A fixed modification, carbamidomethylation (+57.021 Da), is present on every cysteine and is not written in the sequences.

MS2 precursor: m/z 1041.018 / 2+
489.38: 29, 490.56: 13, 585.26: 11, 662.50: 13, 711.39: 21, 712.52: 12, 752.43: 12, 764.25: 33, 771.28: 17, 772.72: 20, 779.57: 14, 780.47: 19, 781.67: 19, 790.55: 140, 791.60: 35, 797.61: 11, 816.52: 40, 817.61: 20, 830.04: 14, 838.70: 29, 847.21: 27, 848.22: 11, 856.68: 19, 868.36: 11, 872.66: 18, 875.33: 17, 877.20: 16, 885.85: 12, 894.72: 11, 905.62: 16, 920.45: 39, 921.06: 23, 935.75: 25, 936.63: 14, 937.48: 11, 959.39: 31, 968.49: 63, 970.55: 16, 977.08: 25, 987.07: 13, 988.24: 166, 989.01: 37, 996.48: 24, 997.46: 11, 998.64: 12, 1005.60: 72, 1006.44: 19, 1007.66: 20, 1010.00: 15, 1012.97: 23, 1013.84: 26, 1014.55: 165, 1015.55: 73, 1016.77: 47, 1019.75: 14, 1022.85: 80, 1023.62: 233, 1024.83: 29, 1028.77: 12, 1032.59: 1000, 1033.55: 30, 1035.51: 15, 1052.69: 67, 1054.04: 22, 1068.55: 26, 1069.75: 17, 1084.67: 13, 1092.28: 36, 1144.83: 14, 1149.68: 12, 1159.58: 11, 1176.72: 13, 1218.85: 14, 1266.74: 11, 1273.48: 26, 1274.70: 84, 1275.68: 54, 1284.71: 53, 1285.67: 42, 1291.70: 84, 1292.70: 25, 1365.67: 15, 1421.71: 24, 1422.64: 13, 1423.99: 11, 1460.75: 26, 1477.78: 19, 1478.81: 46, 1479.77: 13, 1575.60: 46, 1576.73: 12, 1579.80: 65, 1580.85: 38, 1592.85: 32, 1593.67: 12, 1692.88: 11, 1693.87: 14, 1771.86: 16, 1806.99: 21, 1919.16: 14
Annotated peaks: y4 489.38 | y4 iso1 490.56 | y11^2 711.39 | y6 790.55 | y6 iso1 791.60 | y15^2 920.45 | y16^2 977.08 | b9-17 996.48 | b9-17 iso1 997.46 | y8 1068.55 | y8 iso1 1069.75 | b11-17 1274.70 | b11-17 iso1 1275.68 | y10 1284.71 | y10 iso1 1285.67 | b11 1291.70 | b11 iso1 1292.70 | y11 1421.71 | y11 iso1 1422.64 | y12 1478.81 | y12 iso1 1479.77 | y13 1579.80 | y13 iso1 1580.85 | b13 1592.85 | b13 iso1 1593.67 | b15 1806.99
What it could be:
  QIFITGHSEYDWDTLKK (99%)
Modifications: none
Monoisotopic mass: 2080.0266 Da
Intensity explained: 24%
Bonds covered: 10 of 16
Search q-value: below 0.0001
Neutral mass: 2080.021 Da

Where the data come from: The sample comes from Eubacterium limosum. Recorded for this sample: strain: ATCC 8486; material: cells; medium: defined medium with 50 mM proline betaine; treatment: growth substrate proline betaine. Protease: trypsin. Instrument for these spectra: Orbitrap Fusion. Fragment tolerance: 0.5 m/z.